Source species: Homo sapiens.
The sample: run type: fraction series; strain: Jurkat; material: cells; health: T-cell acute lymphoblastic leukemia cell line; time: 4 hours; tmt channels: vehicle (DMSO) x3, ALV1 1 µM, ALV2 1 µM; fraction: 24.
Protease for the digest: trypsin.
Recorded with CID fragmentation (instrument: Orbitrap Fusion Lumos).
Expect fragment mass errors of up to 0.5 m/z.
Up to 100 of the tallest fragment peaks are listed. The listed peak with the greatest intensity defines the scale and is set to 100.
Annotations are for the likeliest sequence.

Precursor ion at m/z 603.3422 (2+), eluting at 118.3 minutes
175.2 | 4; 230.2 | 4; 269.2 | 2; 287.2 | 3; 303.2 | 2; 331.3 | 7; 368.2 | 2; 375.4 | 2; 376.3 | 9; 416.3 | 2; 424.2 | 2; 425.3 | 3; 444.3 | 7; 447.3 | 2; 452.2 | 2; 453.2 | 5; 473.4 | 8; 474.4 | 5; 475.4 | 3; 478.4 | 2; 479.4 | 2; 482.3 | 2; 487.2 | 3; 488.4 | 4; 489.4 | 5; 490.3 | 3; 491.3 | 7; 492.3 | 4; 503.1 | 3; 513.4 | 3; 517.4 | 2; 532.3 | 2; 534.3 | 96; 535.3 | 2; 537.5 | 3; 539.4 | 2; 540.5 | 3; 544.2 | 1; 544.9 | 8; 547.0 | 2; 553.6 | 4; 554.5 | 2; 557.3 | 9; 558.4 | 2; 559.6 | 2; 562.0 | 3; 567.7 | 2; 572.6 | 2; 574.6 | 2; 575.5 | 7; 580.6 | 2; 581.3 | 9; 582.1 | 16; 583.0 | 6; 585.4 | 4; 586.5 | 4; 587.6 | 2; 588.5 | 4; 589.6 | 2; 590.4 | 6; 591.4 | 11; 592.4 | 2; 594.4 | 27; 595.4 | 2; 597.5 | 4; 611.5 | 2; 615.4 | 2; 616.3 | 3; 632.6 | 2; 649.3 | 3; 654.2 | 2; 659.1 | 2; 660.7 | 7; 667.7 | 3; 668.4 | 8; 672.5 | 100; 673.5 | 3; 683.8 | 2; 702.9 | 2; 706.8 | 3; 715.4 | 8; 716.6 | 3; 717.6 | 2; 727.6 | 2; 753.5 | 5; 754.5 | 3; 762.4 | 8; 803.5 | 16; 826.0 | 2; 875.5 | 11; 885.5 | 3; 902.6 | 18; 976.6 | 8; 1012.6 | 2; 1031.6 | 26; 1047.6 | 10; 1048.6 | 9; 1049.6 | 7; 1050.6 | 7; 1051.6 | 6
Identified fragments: 672.5 b(4), 534.3 y(4), 594.4 parent-H2O^2+, 1031.6 b(7), 902.6 b(6), 803.5 b(5), 875.5 y(7), 557.3 b(3), 762.4 y(6), 331.3 b(1), 444.3 b(2), 175.2 y(1), 649.3 y(5), 673.5 b(4) isotope, 287.2 y(2)-NH3, 517.4 y(4)-NH3, 558.4 b(3) isotope, 535.3 y(4) isotope
Sequence: (+229.16)-TILDMVER
Assignment confidence: high, 99%
Other possibilities: n/a
Modified residues: a TMT 6/10/11-plex tag on the N-terminus
Formula: C49[13C]4H93N12[15N]O16S
Calculated monoisotopic mass: 1204.6688 Da
Backbone bonds with an ion: 7 of 7
Protein match: Lysine-specific demethylase 4B (KDM4B, O94953)
Residues: 156-163
Precursor neutral mass: 1204.670 Da
Stretches of unproven order: none